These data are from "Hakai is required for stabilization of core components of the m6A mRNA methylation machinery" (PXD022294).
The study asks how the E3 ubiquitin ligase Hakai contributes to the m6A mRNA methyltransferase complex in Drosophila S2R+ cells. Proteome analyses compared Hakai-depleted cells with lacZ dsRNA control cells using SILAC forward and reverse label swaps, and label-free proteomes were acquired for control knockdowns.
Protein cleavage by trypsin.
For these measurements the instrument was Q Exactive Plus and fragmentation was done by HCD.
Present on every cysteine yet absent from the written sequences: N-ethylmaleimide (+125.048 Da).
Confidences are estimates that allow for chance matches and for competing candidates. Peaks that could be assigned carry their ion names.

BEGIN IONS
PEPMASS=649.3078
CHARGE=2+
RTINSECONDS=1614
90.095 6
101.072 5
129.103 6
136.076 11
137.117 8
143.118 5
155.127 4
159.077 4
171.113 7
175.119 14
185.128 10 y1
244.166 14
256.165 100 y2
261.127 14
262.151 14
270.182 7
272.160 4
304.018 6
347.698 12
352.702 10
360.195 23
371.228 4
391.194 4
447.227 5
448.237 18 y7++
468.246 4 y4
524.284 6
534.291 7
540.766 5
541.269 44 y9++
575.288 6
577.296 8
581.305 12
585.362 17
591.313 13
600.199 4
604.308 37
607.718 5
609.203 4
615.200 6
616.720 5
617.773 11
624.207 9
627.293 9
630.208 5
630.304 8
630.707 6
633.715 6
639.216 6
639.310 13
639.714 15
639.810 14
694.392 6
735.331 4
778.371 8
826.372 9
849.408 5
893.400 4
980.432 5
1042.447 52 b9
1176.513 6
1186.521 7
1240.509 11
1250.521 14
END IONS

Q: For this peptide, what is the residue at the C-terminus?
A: The residue is arginine (R).

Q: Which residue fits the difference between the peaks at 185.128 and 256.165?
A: Delta = 71.037; match: alanine (A) (residue mass 71.037).

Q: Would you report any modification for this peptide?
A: Yes - a heavy SILAC label on R7 and a heavy SILAC label on R11.

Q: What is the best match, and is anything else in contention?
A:
  TDADFNR(+10)PDAR(+10) (prob. 98%)

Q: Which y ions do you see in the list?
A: y1, y2, y4, y7 and y9.

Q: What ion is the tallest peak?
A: The m/z 256.165 peak is y2, meaning the last 2 residues (AR), charge 1+.